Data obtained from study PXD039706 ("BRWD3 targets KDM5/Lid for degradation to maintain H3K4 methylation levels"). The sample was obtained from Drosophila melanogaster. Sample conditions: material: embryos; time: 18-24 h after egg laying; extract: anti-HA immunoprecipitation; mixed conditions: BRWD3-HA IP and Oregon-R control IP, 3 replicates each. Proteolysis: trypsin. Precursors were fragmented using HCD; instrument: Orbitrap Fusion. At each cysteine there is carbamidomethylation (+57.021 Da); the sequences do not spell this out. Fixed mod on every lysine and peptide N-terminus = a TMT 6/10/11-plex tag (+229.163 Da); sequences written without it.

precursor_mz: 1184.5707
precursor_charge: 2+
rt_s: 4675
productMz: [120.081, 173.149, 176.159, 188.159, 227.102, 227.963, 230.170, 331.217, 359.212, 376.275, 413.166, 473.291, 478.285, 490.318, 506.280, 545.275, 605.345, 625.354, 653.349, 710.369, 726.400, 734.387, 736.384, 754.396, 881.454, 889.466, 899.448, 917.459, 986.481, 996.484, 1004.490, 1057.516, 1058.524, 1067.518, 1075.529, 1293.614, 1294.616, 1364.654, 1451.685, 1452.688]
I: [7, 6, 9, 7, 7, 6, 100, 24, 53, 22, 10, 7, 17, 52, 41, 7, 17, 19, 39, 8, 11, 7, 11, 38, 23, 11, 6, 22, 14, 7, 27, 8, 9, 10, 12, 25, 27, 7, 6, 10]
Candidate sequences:
#1 EFFTYSAPEADFEDNK [very high]
Modified residues: only the fixed ones; Elemental formula: C103[13C]8H156N20[15N]2O35; Monoisotopic mass: 2367.1313 Da; Bonds covered: 14 of 15; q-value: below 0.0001; Protein: RE61793p (Tb, Q9VBD0)
Marked peaks:
mz,ion
120.08,immonium F
227.10,internal-PE
230.17,tag ion
331.22,a1
359.21,b1
376.28,y1
413.17,internal-PEAD
473.29,y2-NH3
478.29,a2
490.32,y2
506.28,b2
605.35,y3
625.35,a3
653.35,b3
726.40,a4
734.39,y4
736.38,b4-H2O
754.40,b4
881.45,y5
889.47,a5
899.45,b5-H2O
917.46,b5
986.48,b6-H2O
996.48,y6
1004.49,b6
1057.52,b7-H2O
1058.52,b7-H2O 13C
1067.52,y7
1075.53,b7
1293.61,y9
1294.62,y9 13C
1364.65,y10
1451.69,y11
1452.69,y11 13C